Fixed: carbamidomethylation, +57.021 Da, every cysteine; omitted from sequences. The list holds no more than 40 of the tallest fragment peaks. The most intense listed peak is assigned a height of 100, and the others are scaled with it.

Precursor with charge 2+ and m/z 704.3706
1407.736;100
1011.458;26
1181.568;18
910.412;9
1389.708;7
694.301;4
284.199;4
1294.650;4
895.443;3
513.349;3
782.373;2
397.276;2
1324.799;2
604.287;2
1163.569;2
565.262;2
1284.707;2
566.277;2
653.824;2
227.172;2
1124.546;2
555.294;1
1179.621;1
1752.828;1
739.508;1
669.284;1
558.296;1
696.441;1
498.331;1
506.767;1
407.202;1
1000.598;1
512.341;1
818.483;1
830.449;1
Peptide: LLGITK(lac)ECVM(ox)R (75%)
Precursor neutral mass: 1406.727 Da
Fragment ions:
| m/z | ion |
|---|---|
| 227.172 | b2 |
| 284.199 | b3 |
| 397.276 | b4 |
| 498.331 | b5 |
| 910.412 | y6 |
| 1011.458 | y7 |
| 1124.546 | y8 |
| 1163.569 | y9-H2O |
| 1181.568 | y9 |
| 1294.650 | y10 |
| 1407.736 | p |

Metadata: The sample analysed here came from Mus musculus. Conditions of this sample: material: kidney. Enzyme used for proteolysis: trypsin. Measurements were performed with timsTOF Pro as the instrument. Peaks come from MaxQuant's processed lists, in which most multiply charged fragments are given as 1+.